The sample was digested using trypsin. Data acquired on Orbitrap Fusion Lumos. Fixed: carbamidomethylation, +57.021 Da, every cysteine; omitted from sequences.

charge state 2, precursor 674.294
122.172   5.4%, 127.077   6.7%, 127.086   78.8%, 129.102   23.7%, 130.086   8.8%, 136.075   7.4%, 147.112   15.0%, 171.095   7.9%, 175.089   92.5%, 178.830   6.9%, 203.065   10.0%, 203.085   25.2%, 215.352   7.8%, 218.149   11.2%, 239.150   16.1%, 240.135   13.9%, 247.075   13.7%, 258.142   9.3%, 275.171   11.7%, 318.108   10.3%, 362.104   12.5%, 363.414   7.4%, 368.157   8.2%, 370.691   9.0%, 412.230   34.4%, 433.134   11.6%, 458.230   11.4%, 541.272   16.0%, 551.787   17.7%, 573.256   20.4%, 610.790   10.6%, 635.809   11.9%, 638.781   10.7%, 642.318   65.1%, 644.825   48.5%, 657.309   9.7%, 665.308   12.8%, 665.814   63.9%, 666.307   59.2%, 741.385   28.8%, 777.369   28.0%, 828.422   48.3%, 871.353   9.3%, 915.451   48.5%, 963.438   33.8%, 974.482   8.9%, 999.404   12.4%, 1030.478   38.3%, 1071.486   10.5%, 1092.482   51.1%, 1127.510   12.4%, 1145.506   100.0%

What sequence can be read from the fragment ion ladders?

With m/z 674.294 and charge 2+, the precursor has a neutral mass of 1346.573 Da.

Start at 19.018 (water plus a proton) and follow the y series from the C-terminus:
y1 147.112: +128.094 = K
y2 275.171: +128.059 = Q
y3 412.230: +137.059 = H
y4 541.272: +129.042 = E
y5 642.318: +101.046 = T
y6 741.385: +99.067 = V
y7 828.422: +87.037 = S
y8 915.451: +87.029 = S
y9 1030.478: +115.027 = D
y10 1145.506: +115.028 = D
Remaining mass between the last y ion and MH+: 202.07 = a gap, perhaps A + M, or D + S

b ions in order from the N-terminus, measured from a proton (1.007):
b2 203.085: +202.078 = a gap, perhaps A + M, or D + S, or T + T
b3 318.108: +115.023 = D
b4 433.134: +115.026 = D

Partial sequence: {202.078}DDSSVTEHQK.

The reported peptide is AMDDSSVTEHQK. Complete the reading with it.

Gap 202.078 -> AM (202.078)
The peptide's calculated mass is 1346.577 Da.

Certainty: 99%
Peak identities: y1 at 147.11, y2 at 275.17, y3 at 412.23, y4 at 541.27, y5 at 642.32, y6 at 741.39, y7 at 828.42, y8 at 915.45, y8²⁺ at 458.23, y9 at 1030.48, y10 at 1145.51, y10²⁺ at 573.26, y11²⁺ at 638.78, b2 at 203.09, b3 at 318.11, b4 at 433.13, y1-H2O at 129.10, y1-NH3 at 130.09, y2-NH3 at 258.14, a2 at 175.09, internal DS at 203.07, internal MD at 247.08, internal TEH at 368.16